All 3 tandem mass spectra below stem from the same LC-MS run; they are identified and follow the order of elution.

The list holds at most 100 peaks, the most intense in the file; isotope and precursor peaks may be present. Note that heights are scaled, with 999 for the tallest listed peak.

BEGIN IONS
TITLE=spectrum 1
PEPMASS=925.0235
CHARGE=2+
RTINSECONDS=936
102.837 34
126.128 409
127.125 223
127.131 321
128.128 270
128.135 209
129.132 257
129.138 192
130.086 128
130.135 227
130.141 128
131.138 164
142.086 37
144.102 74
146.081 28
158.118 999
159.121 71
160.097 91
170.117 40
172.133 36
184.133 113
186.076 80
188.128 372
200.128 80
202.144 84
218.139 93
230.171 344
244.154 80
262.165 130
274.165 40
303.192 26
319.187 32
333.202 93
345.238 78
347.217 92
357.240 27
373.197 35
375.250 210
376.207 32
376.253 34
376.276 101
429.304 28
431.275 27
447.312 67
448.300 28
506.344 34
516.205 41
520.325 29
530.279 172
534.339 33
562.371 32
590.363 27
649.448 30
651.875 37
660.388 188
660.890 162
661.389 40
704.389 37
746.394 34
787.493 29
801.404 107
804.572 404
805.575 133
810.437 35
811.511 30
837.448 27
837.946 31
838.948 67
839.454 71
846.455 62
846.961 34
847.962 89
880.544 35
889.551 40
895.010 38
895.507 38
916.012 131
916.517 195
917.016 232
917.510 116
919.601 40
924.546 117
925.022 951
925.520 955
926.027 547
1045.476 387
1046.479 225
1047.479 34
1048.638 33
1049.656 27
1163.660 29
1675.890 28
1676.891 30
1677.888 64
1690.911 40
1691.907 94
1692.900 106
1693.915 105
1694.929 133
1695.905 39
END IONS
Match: [+229.1629]-NADRDEDK[+229.1629]AK[+229.1629]
Reliability: 99%
Explained peaks: 126.128 is tag reporter; 127.125 is tag reporter; 127.131 is tag reporter; 128.128 is tag reporter; 128.135 is tag reporter; 129.132 is tag reporter; 129.138 is tag reporter; 130.135 is tag reporter; 130.141 is tag reporter; 131.138 is tag reporter; 230.171 is whole tag; 376.276 is y1; 429.304 is y2-H2O; 447.312 is y2; 516.205 is DRDE internal; 530.279 is b3; 651.875 is y7-NH3^2+; 660.388 is y7^2+; 660.890 is y7^2+ isotope; 661.389 is y7^2+ 2nd isotope; 801.404 is b5; 804.572 is y3; 805.575 is y3 isotope; 916.012 is p-H2O^2+; 916.517 is p-NH3^2+; 917.016 is p-NH3^2+ isotope; 917.510 is p-NH3^2+ 2nd isotope; 919.601 is y4; 925.022 is p^2+; 925.520 is p^2+ isotope; 926.027 is p^2+ 2nd isotope; 1045.476 is b7; 1046.479 is b7 isotope; 1047.479 is b7 2nd isotope; 1048.638 is y5; 1163.660 is y6

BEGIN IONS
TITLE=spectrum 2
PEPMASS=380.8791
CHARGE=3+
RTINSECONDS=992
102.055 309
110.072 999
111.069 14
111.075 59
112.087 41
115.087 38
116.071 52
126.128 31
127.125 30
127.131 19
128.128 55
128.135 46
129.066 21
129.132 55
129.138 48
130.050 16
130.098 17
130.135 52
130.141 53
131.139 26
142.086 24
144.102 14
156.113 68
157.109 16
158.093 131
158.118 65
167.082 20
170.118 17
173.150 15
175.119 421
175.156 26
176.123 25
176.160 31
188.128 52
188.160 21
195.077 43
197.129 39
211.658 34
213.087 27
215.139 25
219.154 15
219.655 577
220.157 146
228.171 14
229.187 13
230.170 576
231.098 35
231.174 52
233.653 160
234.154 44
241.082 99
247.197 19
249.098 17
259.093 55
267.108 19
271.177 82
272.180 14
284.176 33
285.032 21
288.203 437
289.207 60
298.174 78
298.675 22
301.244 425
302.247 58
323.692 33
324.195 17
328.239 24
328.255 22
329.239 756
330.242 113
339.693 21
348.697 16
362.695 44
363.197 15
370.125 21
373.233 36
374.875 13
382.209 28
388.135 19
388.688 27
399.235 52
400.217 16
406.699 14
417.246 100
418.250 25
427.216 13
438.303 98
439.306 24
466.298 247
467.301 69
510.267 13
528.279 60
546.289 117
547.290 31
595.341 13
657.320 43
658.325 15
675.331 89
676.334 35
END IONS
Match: [+229.1629]-VHEEEIR
Reliability: 99%
Explained peaks: 102.055 is immonium E; 110.072 is immonium H; 111.075 is immonium H isotope; 112.087 is immonium R-NH3; 126.128 is tag reporter; 127.125 is tag reporter; 127.131 is tag reporter; 128.128 is tag reporter; 128.135 is tag reporter; 129.132 is tag reporter; 129.138 is tag reporter; 130.135 is tag reporter; 130.141 is tag reporter; 131.139 is tag reporter; 157.109 is y1-H2O; 158.093 is y1-NH3; 175.119 is y1; 176.123 is y1 isotope; 230.170 is whole tag; 231.098 is EE-CO internal; 231.174 is whole tag isotope; 233.653 is b2^2+; 234.154 is b2^2+ isotope; 241.082 is EE-H2O internal; 249.098 is HE-H2O internal; 259.093 is EE internal; 267.108 is HE internal; 271.177 is y2-NH3; 272.180 is y2-NH3 isotope; 288.203 is y2; 289.207 is y2 isotope; 298.174 is b3^2+; 298.675 is b3^2+ isotope; 301.244 is a1; 302.247 is a1 isotope; 329.239 is b1; 330.242 is b1 isotope; 362.695 is b4^2+; 363.197 is b4^2+ isotope; 370.125 is EEE-H2O internal; 374.875 is p-H2O^3+; 388.135 is EEE internal; 399.235 is y3-H2O; 400.217 is y3-NH3; 406.699 is y6^2+; 417.246 is y3; 418.250 is y3 isotope; 427.216 is b5^2+; 438.303 is a2; 439.306 is a2 isotope; 466.298 is b2; 467.301 is b2 isotope; 528.279 is y4-H2O; 546.289 is y4; 547.290 is y4 isotope; 595.341 is b3; 657.320 is y5-H2O; 658.325 is y5-H2O isotope; 675.331 is y5; 676.334 is y5 isotope

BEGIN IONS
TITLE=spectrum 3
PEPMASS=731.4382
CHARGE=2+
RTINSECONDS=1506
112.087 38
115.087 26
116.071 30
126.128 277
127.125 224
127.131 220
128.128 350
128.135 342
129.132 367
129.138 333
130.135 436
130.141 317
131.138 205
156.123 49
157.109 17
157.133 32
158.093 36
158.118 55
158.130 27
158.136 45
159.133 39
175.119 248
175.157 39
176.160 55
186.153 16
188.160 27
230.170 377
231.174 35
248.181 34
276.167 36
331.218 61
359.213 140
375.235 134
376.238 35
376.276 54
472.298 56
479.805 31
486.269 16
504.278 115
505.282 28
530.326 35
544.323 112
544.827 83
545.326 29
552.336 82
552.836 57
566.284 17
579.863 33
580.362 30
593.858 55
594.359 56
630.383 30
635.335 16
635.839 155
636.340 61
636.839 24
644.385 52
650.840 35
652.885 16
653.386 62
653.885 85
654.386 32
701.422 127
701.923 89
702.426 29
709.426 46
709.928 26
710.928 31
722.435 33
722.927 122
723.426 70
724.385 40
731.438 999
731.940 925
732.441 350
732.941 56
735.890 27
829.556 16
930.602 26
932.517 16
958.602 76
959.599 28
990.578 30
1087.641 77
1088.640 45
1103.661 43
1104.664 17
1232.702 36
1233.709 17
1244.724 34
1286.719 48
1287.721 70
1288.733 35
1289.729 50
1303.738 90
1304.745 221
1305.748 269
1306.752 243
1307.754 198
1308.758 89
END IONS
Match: [+229.1629]-ELK[+229.1629]EEVTR
Reliability: 99%
Explained peaks: 112.087 is immonium R-NH3; 126.128 is tag reporter; 127.125 is tag reporter; 127.131 is tag reporter; 128.128 is tag reporter; 128.135 is tag reporter; 129.132 is tag reporter; 129.138 is tag reporter; 130.135 is tag reporter; 130.141 is tag reporter; 131.138 is tag reporter; 157.109 is y1-H2O; 158.093 is y1-NH3; 175.119 is y1; 230.170 is whole tag; 231.174 is whole tag isotope; 276.167 is y2; 331.218 is a1; 359.213 is b1; 375.235 is y3; 376.238 is y3 isotope; 472.298 is b2; 479.805 is b4^2+; 486.269 is y4-H2O; 504.278 is y4; 505.282 is y4 isotope; 544.323 is b5^2+; 544.827 is b5^2+ isotope; 545.326 is b5^2+ 2nd isotope; 552.336 is y7^2+; 552.836 is y7^2+ isotope; 593.858 is b6^2+; 594.359 is b6^2+ isotope; 644.385 is b7^2+; 722.435 is p-H2O^2+; 722.927 is p-NH3^2+; 723.426 is p-NH3^2+ isotope; 731.438 is p^2+; 731.940 is p^2+ isotope; 732.441 is p^2+ 2nd isotope; 732.941 is p^2+ 3rd isotope; 829.556 is b3; 930.602 is a4; 958.602 is b4; 959.599 is b4 isotope; 990.578 is y6; 1087.641 is b5; 1088.640 is b5 isotope; 1103.661 is y7; 1104.664 is y7 isotope

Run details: The biological source of the sample is Mus musculus. Recorded for this sample: strain: C57BL/6 background; material: tibialis anterior muscle; health: mixed: healthy and Duchenne muscular dystrophy models; time: 16 weeks of age; multiplexed genotypes: wild type, mdx, mdx52 (3 mice each); fraction: IEF fraction 65. enzyme=trypsin. Instrument: Q Exactive (fragmentation by HCD).